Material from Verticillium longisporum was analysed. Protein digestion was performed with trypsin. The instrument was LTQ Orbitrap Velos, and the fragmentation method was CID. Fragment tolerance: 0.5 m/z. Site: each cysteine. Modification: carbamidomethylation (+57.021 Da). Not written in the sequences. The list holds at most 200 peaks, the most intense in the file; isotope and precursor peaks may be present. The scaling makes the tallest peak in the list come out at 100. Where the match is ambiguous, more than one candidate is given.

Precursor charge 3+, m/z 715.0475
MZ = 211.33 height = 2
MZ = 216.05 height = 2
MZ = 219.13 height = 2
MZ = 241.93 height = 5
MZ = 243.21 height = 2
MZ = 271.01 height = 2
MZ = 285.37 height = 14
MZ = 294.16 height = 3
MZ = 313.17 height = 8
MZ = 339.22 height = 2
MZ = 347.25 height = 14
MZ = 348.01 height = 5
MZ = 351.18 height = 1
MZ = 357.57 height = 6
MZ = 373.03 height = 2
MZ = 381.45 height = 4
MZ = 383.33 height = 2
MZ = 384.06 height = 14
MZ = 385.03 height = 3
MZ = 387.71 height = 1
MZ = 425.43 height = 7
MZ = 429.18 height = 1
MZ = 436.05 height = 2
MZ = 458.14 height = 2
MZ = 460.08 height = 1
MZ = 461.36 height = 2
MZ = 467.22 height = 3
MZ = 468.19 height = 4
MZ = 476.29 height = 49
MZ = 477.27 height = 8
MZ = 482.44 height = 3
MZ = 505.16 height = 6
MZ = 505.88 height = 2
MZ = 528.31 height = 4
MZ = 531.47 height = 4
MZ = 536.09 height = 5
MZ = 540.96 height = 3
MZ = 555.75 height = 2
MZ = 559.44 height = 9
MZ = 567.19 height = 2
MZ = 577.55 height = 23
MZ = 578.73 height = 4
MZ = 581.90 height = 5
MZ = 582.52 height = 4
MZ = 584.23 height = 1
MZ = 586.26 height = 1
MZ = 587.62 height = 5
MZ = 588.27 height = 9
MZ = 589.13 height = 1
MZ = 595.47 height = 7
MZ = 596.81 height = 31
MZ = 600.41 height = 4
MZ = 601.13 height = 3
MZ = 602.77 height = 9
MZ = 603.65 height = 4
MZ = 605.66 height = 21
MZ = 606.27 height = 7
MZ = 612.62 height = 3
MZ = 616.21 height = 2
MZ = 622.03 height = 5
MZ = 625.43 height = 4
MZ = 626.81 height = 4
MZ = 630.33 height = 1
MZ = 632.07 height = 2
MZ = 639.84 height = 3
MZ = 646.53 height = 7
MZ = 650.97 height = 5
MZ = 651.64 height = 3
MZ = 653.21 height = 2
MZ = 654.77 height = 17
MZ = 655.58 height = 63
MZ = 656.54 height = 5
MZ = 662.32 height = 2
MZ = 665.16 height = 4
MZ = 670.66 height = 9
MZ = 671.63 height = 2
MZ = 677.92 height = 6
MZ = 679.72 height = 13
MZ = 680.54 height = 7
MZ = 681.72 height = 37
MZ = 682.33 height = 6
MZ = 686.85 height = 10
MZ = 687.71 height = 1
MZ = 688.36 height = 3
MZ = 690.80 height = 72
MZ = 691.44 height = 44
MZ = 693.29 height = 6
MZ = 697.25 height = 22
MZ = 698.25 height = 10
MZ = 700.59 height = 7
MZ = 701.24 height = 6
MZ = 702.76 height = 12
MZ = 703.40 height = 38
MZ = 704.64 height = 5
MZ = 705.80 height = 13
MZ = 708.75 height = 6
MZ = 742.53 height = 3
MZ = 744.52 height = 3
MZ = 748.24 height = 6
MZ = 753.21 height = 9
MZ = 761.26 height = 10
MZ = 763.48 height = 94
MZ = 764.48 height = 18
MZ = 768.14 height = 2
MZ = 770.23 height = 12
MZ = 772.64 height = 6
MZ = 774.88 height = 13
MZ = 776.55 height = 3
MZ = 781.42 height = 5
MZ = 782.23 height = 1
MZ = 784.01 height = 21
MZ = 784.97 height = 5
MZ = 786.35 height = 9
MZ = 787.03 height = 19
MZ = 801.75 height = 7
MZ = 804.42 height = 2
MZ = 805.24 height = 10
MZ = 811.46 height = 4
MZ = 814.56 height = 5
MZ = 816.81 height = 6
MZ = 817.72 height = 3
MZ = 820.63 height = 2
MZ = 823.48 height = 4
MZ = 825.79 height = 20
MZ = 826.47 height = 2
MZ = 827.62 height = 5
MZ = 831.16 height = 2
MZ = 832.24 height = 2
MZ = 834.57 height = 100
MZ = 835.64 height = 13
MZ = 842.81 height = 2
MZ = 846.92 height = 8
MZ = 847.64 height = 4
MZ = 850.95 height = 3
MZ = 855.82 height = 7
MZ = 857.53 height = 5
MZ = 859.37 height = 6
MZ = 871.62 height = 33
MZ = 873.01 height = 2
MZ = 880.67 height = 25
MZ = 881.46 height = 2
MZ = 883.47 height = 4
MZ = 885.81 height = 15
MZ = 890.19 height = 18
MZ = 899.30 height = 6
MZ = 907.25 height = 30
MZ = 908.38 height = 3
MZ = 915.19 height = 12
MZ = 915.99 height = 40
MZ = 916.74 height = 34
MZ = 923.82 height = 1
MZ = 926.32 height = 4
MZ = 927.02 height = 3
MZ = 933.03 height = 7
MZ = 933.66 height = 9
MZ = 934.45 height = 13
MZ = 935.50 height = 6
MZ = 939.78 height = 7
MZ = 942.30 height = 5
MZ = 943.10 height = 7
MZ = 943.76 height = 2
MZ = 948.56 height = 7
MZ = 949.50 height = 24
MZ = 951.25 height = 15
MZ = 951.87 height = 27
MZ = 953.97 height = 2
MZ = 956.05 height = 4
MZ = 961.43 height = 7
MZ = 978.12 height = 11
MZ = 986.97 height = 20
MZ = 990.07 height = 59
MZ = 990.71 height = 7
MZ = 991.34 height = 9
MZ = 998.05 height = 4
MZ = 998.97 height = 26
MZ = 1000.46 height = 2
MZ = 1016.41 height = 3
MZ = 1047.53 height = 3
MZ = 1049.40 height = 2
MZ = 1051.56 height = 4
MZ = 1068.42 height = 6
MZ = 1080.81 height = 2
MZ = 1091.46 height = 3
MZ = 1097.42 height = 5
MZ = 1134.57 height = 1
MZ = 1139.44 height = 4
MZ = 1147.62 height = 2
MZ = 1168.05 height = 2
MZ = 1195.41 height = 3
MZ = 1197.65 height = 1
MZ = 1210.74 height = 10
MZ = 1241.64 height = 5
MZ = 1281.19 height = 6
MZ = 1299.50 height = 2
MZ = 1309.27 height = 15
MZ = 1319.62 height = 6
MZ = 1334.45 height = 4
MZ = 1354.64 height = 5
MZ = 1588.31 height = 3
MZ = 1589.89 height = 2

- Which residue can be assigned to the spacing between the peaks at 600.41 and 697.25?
  A difference of 96.84 is observed; it matches proline (P), residue mass 97.05.

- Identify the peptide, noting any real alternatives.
  GLAAADTPEIASLVAWTETVK
Confidence: 99%

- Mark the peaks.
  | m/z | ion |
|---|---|
| 313.17 | b4+ |
| 347.25 | y3+ |
| 476.29 | y4+ |
| 477.27 | y4+ isotope |
| 559.44 | y5-H2O+ |
| 577.55 | y5+ |
| 578.73 | y5+ isotope |
| 596.81 | b13-H2O++ |
| 600.41 | b7+ |
| 602.77 | y11++ |
| 655.58 | b14++ |
| 690.80 | b15++ |
| 697.25 | b8+ |
| 698.25 | b8+ isotope |
| 763.48 | y6+ |
| 764.48 | y6+ isotope |
| 774.88 | b16-H2O++ |
| 784.01 | b16++ |
| 825.79 | b17-H2O++ |
| 834.57 | y7+ or b17++ |
| 871.62 | y16-H2O++ |
| 880.67 | y16++ |
| 890.19 | b18-H2O++ |
| 907.25 | y17-H2O++ |
| 915.99 | y17++ |
| 933.66 | y8+ |
| 949.50 | b19++ |
| 951.87 | y18++ |
| 978.12 | y19-H2O++ |
| 986.97 | y19++ |
| 990.07 | b20-H2O++ |
| 998.97 | b20++ |
| 1210.74 | b13+ |

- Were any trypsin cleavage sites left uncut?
  None were missed.

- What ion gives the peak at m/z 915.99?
  The peak at m/z 915.99 is the ion y17++, which here means the last 17 residues (ADTPEIASLVAWTETVK), charge 2+.